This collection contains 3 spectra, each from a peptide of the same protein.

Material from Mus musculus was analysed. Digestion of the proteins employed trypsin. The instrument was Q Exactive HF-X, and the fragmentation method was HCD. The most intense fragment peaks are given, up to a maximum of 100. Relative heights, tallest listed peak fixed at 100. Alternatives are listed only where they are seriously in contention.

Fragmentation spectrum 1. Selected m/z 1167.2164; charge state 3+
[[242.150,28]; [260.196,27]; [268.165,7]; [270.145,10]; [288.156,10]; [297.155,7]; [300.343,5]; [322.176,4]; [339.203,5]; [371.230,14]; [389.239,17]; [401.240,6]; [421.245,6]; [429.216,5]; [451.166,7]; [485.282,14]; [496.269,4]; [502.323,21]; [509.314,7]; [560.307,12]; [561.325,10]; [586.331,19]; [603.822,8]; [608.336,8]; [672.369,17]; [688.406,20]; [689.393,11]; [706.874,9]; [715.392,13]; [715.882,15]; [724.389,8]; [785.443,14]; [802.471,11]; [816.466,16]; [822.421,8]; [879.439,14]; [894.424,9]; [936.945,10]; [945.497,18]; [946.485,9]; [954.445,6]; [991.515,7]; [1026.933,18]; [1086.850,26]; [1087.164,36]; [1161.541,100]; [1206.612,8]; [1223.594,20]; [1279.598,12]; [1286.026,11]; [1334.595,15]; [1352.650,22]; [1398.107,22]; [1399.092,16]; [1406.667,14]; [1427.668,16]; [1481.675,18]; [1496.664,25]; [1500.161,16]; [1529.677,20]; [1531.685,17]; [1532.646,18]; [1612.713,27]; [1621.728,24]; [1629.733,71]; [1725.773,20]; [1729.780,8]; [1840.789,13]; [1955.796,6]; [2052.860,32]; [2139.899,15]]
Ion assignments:
- 242.15: b2
- 260.20: y2
- 268.17: internal PVA
- 322.18: b3-NH3
- 339.20: b3
- 371.23: y3-H2O
- 389.24: y3
- 421.25: b4-NH3
- 429.22: internal WLE
- 502.32: y4
- 509.31: b5
- 561.33: internal PVAHR
- 608.34: b11-NH3^2
- 672.37: b12-NH3^2
- 688.41: y5
- 715.39: b13-H2O^2
- 715.88: b13-NH3^2
- 724.39: b13^2
- 785.44: b7-NH3
- 802.47: b7
- 816.47: y6
- 879.44: b16-NH3^2
- 936.95: b17-NH3^2
- 945.50: y7
- 1026.93: y16^2
- 1161.54: p-NH3^3
- 1223.59: y9
- 1352.65: y10
- 1398.11: b24-NH3^2
- 1481.68: y11
- 1531.69: y25^2
- 1629.73: y27^2
- 1725.77: y13
- 1840.79: y14
- 1955.80: y15
- 2052.86: y16
- 2139.90: y17
Likeliest peptide: QLPVAHRPSVFQSPDDDEEEDYEQWLEIK
Est. probability: 99%

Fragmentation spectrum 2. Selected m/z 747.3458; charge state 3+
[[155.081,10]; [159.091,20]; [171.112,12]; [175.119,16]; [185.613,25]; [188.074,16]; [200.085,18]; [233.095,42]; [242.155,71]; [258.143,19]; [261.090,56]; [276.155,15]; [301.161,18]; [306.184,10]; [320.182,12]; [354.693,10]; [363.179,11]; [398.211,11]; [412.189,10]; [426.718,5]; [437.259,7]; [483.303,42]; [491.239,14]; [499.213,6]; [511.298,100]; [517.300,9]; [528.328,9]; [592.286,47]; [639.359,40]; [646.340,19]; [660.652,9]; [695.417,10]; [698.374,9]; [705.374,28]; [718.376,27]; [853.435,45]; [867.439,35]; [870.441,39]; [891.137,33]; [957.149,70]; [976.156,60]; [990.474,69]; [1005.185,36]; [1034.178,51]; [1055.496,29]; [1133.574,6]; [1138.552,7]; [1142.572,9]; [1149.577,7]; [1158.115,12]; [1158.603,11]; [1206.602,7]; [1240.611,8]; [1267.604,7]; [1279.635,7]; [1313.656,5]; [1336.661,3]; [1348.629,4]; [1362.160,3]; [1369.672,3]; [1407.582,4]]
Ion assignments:
- 159.09: imm W
- 175.12: y1
- 233.10: a2
- 261.09: b2
- 363.18: y3
- 491.24: y4
- 592.29: y5
- 660.65: y16^3
- 705.37: y6
- 867.44: y14^2
- 990.47: y16^2
- 1348.63: y11
Likeliest peptide: MEMDKTREWAEQLTQMGR
Est. probability: 99%

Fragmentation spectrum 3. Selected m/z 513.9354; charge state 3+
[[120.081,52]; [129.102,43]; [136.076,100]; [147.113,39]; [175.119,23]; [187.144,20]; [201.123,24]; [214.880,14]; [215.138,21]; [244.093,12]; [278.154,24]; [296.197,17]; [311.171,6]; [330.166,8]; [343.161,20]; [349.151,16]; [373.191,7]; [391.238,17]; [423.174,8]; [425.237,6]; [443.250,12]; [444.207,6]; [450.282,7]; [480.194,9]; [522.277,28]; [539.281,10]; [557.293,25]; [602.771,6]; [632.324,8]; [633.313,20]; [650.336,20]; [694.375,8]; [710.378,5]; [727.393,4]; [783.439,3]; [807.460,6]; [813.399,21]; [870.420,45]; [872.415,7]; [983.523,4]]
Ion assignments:
- 129.10: y1-H2O
- 136.08: imm Y
- 147.11: y1
- 187.14: a2
- 201.12: internal TV
- 215.14: b2
- 244.09: internal EN
- 278.15: y2
- 296.20: b3-H2O
- 330.17: internal TVE
- 343.16: internal VEN
- 349.15: internal GYQ
- 373.19: internal QML
- 391.24: y3
- 425.24: b4-H2O
- 443.25: b4
- 444.21: internal TVEN
- 480.19: internal GYQM
- 522.28: y4
- 539.28: b5-H2O
- 557.29: b5
- 633.31: y5-NH3
- 650.34: y5
- 710.38: b7-NH3
- 727.39: b7
- 813.40: y6
- 870.42: y7
Likeliest peptide: LTVENIGYQMLMK
Est. probability: 99%

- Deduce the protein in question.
  SURP and G-patch domain-containing protein 1 (Sugp1, Q8CH02).

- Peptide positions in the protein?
  QLPVAHRPSVFQSPDDDEEEDYEQWLEIK (147-175), MEMDKTREWAEQLTQMGR (501-518), LTVENIGYQMLMK (558-570).

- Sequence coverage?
  They cover 9% of the protein, 60 of its 643 residues.